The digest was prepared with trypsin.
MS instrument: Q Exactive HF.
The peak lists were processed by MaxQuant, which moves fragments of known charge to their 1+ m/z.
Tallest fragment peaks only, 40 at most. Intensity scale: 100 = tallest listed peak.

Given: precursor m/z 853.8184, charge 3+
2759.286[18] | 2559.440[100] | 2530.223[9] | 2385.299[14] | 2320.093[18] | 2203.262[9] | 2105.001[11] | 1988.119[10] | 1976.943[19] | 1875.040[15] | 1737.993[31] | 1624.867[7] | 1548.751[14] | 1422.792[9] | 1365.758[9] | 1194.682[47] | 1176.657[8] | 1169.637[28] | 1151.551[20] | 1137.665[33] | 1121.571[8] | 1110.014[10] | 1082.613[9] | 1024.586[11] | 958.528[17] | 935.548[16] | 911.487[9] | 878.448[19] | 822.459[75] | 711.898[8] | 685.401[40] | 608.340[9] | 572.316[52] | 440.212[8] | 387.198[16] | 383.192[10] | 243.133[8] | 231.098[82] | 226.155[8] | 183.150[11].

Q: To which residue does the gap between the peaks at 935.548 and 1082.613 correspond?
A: The difference is 147.065, which corresponds to phenylalanine (F), residue mass 147.068.

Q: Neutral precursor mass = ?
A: (m/z − 1.00728) × 3 = 2558.433 Da.

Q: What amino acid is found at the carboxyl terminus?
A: Arginine, written R.

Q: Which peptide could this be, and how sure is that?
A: EAGVTTRPVLLGPVSFLHLGKPDR [99%]

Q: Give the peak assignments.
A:
internal-KP 226.155
y3 387.198
b5-H2O 440.212
y5 572.316
y6 685.401
y13²⁺ 711.898
y7 822.459
b9 911.487
y8 935.548
b10 1024.586
y9 1082.613
b11 1137.665
y10 1169.637
b12-H2O 1176.657
b12 1194.682
y12 1365.758
y13 1422.792
b17 1737.993
b18 1875.040
b19 1988.119
y20 2203.262
b23 2385.299
precursor 2559.440

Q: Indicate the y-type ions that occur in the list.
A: y3, y5, y6, y7, y8, y9, y10, y12, y13 and y20.

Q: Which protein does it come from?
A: 5-methyltetrahydropteroyltriglutamate--homocysteine S-methyltransferase (BJF96_g7492, A0A2J8FR33), residues 151 to 174.